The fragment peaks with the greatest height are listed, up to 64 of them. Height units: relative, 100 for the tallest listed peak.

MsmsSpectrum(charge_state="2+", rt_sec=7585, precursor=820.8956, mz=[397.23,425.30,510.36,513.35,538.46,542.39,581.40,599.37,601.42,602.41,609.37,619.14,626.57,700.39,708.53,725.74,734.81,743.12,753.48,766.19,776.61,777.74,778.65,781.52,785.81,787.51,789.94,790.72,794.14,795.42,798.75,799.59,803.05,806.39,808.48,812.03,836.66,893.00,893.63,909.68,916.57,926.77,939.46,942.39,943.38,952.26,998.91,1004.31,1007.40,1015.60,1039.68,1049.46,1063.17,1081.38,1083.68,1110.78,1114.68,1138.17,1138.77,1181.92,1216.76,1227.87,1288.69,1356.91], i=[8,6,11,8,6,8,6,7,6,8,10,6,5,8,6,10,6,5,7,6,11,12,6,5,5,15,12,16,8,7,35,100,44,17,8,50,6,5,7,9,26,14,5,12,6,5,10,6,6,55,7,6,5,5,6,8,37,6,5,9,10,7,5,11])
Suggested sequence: [Carbamyl]-ESLDIMNGTVIDYK
Match confidence: 35%
Precursor neutral mass: 1639.777 Da
Marked peaks:
- y3, 425.30
- y4, 538.46
- b5, 601.42
- y7, 795.42
- precursor-H2O^2, 812.03
- y8, 909.68
- b9, 1004.31
- b11, 1216.76

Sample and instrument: Taxon: Bacillus subtilis subsp. subtilis str. 168. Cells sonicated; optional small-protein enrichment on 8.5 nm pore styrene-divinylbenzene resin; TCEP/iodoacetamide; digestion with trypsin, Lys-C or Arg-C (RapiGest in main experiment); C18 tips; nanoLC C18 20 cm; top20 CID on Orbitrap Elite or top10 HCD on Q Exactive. Experimental condition: strain: 168 trp+; material: cells; extract: Lys-C digest; method: LTQ Orbitrap Elite, CID. Protease for the digest: trypsin. Method used for fragmentation: CID. MS2 resolution: low (0.5 m/z tolerance).